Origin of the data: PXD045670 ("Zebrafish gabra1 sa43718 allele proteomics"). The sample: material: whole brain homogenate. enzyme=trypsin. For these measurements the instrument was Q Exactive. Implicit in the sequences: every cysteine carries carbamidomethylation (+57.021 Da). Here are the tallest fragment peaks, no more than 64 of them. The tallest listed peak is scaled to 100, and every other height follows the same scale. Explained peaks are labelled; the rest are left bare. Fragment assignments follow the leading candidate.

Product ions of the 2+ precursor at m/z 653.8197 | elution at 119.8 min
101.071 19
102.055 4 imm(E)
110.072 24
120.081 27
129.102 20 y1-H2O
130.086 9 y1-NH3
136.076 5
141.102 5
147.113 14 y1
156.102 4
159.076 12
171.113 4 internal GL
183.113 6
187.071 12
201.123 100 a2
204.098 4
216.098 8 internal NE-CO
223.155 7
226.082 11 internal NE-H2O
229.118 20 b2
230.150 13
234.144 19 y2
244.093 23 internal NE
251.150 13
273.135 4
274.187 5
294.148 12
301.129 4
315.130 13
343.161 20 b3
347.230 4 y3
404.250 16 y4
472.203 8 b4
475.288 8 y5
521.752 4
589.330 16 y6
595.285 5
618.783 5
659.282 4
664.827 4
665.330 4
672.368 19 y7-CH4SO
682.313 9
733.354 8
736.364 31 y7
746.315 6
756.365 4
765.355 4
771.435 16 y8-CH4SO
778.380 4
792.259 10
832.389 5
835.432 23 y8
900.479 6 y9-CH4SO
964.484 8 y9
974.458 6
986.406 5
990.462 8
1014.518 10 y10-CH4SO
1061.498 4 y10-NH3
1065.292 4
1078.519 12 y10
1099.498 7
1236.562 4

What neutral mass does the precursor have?
A neutral mass of 1305.625 Da follows from (m/z − 1.00728) × 2.

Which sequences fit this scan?
DINEVM[+15.9949]NAGLSK
Confidence: very high
Alternative assignments: none close